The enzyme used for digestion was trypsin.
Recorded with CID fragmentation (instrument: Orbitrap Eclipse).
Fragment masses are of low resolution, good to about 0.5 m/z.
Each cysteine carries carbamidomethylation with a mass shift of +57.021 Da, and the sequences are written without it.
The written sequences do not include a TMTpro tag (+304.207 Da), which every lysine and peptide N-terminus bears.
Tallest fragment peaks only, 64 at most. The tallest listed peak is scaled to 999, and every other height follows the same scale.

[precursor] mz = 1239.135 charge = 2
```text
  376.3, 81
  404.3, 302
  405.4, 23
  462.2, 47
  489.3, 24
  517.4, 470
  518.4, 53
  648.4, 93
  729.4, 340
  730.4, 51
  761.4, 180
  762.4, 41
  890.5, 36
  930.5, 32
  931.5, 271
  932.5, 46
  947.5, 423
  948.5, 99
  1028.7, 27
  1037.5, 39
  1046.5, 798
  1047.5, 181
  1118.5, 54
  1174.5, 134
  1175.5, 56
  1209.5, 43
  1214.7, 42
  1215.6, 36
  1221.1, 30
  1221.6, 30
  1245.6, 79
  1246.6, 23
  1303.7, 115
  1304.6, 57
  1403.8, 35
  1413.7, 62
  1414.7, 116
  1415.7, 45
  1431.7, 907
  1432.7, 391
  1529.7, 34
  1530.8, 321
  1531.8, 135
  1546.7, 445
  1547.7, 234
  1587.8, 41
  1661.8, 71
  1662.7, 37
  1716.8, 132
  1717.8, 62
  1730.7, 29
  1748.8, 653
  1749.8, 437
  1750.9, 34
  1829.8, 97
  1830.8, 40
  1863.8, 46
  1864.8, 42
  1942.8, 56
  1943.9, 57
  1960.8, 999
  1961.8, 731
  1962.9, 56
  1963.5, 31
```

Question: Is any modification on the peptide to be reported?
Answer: Modifications to report: none.

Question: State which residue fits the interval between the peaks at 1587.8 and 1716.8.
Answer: The spacing comes out at 129.0. That corresponds to glutamate (E), residue mass 129.0.

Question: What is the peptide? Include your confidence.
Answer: VLPDSDDQAWVGELWSLSR
Confidence: confident

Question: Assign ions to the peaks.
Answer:
- 462.2: y4
- 648.4: y5
- 761.4: y6
- 890.5: y7
- 947.5: y8
- 1303.7: y11
- 1431.7: y12
- 1546.7: y13
- 1661.8: y14
- 1748.8: y15
- 1863.8: y16
- 1960.8: y17
- 1037.5: y18^2
- 404.3: b1
- 517.4: b2
- 729.4: b4
- 931.5: b6
- 1174.5: b8
- 1245.6: b9
- 1530.8: b11
- 1587.8: b12
- 1716.8: b13
- 1829.8: b14
- 930.5: y8-17
- 1214.7: y10-18
- 1529.7: y13-17
- 1942.8: y17-18
- 376.3: a1
- 489.3: a2
- 1403.8: a10
- 1046.5: b7 or y9
- 1414.7: b10-17 or y12-17
- 405.4: b1 isotope
- 518.4: b2 isotope
- 730.4: b4 isotope
- 762.4: y6 isotope
- 948.5: y8 isotope
- 1175.5: b8 isotope
- 1246.6: b9 isotope
- 1304.6: y11 isotope
- 1432.7: y12 isotope
- 1531.8: b11 isotope
- 1547.7: y13 isotope
- 1662.7: y14 isotope
- 1717.8: b13 isotope
- 1749.8: y15 isotope
- 1830.8: b14 isotope
- 1864.8: y16 isotope
- 1961.8: y17 isotope

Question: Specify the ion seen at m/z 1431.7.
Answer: Peak m/z 1431.7 -> y12: the last 12 residues (QAWVGELWSLSR), charge 1+.

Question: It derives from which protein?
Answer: Uncharacterized protein (KY5_5699, A0A291QGR9), residues 134 to 152.

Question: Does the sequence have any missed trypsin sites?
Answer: No, none.

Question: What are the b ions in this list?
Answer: b1, b2, b4, b6, b8, b9, b11, b12, b13 and b14.